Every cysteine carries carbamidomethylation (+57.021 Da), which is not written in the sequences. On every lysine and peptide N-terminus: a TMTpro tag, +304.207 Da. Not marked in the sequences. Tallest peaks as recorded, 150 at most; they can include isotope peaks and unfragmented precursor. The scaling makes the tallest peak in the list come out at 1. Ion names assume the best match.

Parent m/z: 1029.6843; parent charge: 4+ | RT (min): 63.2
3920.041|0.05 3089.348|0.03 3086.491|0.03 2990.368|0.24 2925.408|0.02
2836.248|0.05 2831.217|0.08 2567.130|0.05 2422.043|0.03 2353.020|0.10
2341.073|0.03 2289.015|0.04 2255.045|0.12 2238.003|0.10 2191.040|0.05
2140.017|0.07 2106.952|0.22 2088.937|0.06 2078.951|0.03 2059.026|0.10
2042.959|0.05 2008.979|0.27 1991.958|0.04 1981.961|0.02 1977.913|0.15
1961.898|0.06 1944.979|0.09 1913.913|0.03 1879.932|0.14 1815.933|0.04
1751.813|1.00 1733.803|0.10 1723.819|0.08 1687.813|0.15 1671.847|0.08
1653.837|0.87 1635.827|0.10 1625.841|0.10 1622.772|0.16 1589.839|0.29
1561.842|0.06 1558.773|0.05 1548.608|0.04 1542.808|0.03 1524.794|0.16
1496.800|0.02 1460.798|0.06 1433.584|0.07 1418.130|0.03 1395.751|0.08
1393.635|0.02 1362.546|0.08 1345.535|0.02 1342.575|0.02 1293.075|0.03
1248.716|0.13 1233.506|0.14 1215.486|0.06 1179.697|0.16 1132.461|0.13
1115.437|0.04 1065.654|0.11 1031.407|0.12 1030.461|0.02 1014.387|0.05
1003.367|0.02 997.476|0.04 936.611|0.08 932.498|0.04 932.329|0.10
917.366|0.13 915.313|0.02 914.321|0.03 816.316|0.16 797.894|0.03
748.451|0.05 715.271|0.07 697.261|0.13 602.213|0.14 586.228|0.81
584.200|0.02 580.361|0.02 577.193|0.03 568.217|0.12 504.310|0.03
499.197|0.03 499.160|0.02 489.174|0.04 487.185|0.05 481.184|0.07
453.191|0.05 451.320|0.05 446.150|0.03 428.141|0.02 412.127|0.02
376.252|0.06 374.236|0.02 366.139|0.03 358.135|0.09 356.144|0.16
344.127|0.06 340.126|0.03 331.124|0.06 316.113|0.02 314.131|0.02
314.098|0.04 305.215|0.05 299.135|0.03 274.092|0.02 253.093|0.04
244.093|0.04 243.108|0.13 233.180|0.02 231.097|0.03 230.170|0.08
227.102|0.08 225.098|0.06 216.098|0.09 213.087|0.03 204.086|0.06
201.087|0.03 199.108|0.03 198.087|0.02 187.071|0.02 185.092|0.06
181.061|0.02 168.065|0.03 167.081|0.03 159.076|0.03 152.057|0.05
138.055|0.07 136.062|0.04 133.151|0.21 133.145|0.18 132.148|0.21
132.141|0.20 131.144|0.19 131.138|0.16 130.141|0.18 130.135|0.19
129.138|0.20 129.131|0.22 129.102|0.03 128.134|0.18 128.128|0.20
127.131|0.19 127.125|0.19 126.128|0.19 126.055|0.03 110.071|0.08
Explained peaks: [(110.07, "imm. H"), (126.13, "reporter ion"), (127.13, "reporter ion"), (127.13, "reporter ion"), (128.13, "reporter ion"), (128.13, "reporter ion"), (129.13, "reporter ion"), (129.14, "reporter ion"), (130.14, "reporter ion"), (130.14, "reporter ion"), (131.14, "reporter ion"), (131.14, "reporter ion"), (132.14, "reporter ion"), (132.15, "reporter ion"), (133.15, "reporter ion"), (133.15, "reporter ion"), (159.08, "internal DA-CO"), (187.07, "internal DA"), (198.09, "internal SQ-H2O"), (199.11, "internal EP-CO"), (201.09, "internal AE"), (213.09, "internal ET-H2O"), (216.10, "internal SQ"), (225.10, "y2-H2O"), (227.10, "internal EP"), (231.10, "internal ET"), (243.11, "y2"), (244.09, "internal EN"), (253.09, "internal DH"), (305.22, "tag ion"), (316.11, "internal DAE"), (331.12, "internal DSQ"), (340.13, "y3-H2O"), (344.13, "internal PMD"), (356.14, "internal EEP"), (358.14, "y3"), (376.25, "b1"), (446.15, "internal DSQD"), (481.18, "internal PMDH"), (487.19, "internal PEEM"), (489.17, "y4"), (504.31, "b2"), (568.22, "y5-H2O"), (586.23, "y5"), (602.21, "internal PEEMD"), (697.26, "y6-H2O"), (715.27, "y6"), (816.32, "y7"), (917.37, "y8"), (936.61, "b3"), (1014.39, "y9-NH3"), (1031.41, "y9"), (1065.65, "b4"), (1115.44, "y10-NH3"), (1132.46, "y10"), (1179.70, "b5"), (1215.49, "y11-H2O"), (1233.51, "y11"), (1248.72, "b6-H3PO4"), (1293.08, "b17-H3PO4++"), (1362.55, "y12"), (1395.75, "b7-H3PO4"), (1433.58, "y13"), (1524.79, "b8-H3PO4"), (1548.61, "y14"), (1558.77, "b8-CH4SO"), (1622.77, "b8"), (1653.84, "b9-H3PO4"), (1687.81, "b9-CH4SO"), (1723.82, "a9"), (1733.80, "b9-H2O"), (1751.81, "b9"), (1879.93, "b11-H3PO4"), (1913.91, "b11-CH4SO"), (1977.91, "b11"), (2008.98, "b12-H3PO4"), (2042.96, "b12-CH4SO"), (2078.95, "a12"), (2088.94, "b12-H2O"), (2106.95, "b12"), (2140.02, "b13-H3PO4"), (2238.00, "b13"), (2255.05, "b14-H3PO4"), (2289.02, "b14-CH4SO"), (2353.02, "b14"), (2422.04, "b15-H2O")]
Best candidate: AQKENS[Phospho]M[Oxidation]EEPEEMDSQDAETTNTTEPMDHS, 99%
Mass error: -0.5 ppm | Cleavages seen: 24 of 29 | Protein: Deubiquitinating protein VCPIP1 (Vcpip1, Q8CF97) | Organism: Rattus norvegicus | Neutral mass: 4114.708 Da

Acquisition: Organism of origin: Rattus norvegicus. Recorded for this sample: material: hippocampus; time: aged (70 weeks old at start); extract: phosphopeptide enrichment; tmt mix: ethanol gavage and water gavage rats; fraction: 11. Digested with trypsin. Mass spectrometer: Q Exactive HF.